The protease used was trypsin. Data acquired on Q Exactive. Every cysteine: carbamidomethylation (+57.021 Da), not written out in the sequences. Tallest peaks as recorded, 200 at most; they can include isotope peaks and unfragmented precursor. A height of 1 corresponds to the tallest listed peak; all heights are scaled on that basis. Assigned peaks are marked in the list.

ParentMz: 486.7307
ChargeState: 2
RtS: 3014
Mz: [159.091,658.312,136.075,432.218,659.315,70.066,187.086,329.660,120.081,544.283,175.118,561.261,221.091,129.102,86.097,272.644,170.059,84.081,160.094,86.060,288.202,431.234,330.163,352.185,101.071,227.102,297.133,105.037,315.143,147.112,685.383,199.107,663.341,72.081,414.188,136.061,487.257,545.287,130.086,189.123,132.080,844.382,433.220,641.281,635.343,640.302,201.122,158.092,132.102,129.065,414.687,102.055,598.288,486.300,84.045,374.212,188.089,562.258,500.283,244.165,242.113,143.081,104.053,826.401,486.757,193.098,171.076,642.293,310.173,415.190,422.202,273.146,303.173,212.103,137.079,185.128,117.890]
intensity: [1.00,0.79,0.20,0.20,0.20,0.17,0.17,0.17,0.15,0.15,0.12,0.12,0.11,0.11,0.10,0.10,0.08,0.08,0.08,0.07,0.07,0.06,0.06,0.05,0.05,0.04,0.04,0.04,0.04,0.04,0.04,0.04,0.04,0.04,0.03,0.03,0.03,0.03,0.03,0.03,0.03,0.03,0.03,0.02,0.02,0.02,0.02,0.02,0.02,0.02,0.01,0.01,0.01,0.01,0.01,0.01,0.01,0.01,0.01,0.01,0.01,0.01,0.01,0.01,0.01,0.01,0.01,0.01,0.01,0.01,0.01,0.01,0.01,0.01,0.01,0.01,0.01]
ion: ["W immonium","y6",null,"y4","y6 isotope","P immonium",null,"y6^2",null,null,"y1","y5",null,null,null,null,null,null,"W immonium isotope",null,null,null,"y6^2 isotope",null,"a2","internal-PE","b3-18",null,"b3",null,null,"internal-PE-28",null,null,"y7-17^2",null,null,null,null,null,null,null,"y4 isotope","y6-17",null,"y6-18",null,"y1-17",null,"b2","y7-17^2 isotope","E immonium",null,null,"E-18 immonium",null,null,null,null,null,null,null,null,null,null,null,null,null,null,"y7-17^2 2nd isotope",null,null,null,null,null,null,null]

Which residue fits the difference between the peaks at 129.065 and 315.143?
The gap equals 186.078 and corresponds to tryptophan (W), which has a residue mass of 186.079.

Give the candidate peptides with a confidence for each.
GAWPEGAER, probability 0.99

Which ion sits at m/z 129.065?
The ion b2 gives the peak at m/z 129.065; it corresponds to the first 2 residues (GA), charge 1+.